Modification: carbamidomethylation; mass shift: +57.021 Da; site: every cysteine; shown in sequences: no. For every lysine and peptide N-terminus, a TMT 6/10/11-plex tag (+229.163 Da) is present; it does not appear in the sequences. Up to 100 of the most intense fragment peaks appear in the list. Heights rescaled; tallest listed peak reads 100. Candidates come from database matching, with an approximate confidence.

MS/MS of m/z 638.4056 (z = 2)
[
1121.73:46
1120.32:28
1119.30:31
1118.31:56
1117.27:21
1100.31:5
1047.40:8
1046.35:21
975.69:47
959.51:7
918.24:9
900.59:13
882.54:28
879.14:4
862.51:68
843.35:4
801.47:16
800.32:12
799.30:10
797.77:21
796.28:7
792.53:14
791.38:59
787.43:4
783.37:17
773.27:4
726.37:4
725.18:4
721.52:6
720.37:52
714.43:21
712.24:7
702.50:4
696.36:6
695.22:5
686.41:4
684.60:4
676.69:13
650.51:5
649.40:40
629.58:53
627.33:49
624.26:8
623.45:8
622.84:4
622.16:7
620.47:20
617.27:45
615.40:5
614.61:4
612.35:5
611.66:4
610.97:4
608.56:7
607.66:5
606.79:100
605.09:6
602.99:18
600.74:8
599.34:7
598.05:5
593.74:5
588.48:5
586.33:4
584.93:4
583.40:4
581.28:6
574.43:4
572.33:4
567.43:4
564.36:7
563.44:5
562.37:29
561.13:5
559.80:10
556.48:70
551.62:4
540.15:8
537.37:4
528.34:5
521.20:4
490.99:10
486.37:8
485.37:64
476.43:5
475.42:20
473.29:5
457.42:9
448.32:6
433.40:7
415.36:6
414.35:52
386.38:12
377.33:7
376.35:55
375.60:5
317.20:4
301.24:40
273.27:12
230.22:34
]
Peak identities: [(376.35, "y1"), (475.42, "y2"), (562.37, "y3"), (649.40, "y4"), (720.37, "y5"), (791.38, "y6"), (862.51, "y7"), (975.69, "y8"), (301.24, "b1"), (414.35, "b2"), (485.37, "b3"), (556.48, "b4"), (627.33, "b5"), (714.43, "b6"), (801.47, "b7"), (900.59, "b8"), (702.50, "y5-H2O"), (696.36, "b6-H2O"), (783.37, "b7-H2O"), (882.54, "b8-H2O"), (273.27, "a1"), (386.38, "a2"), (457.42, "a3 or y2-H2O"), (629.58, "prec-H2O 2+"), (377.33, "y1 isotope"), (415.36, "b2 isotope"), (476.43, "y2 isotope"), (486.37, "b3 isotope"), (563.44, "y3 isotope"), (650.51, "y4 isotope"), (721.52, "y5 isotope"), (792.53, "y6 isotope")]
Shortlist: {"ALAAASSVK": "confident"}
Molecular formula: C51[13C]8H104N12[15N]2O16; Stretches of unproven order: none

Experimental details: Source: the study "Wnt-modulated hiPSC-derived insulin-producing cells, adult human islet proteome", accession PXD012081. The biological source of the sample is Homo sapiens. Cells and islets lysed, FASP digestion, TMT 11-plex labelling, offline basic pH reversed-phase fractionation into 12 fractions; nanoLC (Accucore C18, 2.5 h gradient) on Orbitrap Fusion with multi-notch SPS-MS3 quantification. Digestion: trypsin. The fragmentation method was CID, and the measurements were made on Orbitrap Fusion. Fragment m/z values are accurate only to about 0.5.